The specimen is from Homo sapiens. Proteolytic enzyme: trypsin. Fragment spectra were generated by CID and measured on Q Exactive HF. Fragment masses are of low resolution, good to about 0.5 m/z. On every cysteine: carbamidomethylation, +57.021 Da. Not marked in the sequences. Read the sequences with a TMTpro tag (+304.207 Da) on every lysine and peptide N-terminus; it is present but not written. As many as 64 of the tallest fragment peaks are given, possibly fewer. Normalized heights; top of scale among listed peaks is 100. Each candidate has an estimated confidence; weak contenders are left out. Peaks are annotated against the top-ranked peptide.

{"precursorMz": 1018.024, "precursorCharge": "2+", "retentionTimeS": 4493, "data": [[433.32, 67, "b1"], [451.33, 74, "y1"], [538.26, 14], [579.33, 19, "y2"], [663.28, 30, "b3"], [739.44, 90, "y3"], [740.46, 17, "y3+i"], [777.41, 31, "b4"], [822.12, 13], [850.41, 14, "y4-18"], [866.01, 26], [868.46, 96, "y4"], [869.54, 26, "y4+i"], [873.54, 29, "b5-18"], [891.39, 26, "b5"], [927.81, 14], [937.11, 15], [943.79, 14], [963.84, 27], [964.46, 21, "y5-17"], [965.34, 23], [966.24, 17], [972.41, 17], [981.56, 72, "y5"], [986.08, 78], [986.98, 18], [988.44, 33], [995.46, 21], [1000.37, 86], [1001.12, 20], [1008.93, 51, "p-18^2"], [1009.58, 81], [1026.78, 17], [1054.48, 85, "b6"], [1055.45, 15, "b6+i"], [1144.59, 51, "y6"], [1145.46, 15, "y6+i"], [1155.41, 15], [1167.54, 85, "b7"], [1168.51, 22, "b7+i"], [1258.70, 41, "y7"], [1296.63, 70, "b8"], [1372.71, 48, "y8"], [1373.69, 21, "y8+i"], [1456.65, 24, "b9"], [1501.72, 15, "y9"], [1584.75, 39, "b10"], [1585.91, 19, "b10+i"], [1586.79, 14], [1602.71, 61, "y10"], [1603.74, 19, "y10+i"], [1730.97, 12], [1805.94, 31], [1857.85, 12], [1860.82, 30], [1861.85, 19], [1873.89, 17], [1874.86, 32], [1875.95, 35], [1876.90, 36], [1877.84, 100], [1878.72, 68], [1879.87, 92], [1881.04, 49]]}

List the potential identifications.
QTENNYLECQK (confidence 0.99)

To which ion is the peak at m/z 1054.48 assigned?
m/z 1054.48 is labelled b6, which refers to the first 6 residues (QTENNY), charge 1+.

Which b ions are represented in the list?
b1, b3, b4, b5, b6, b7, b8, b9 and b10.

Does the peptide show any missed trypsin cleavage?
There are none.

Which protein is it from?
SH3 domain-containing protein 19 (SH3D19, Q5HYK7), residues 447 to 457.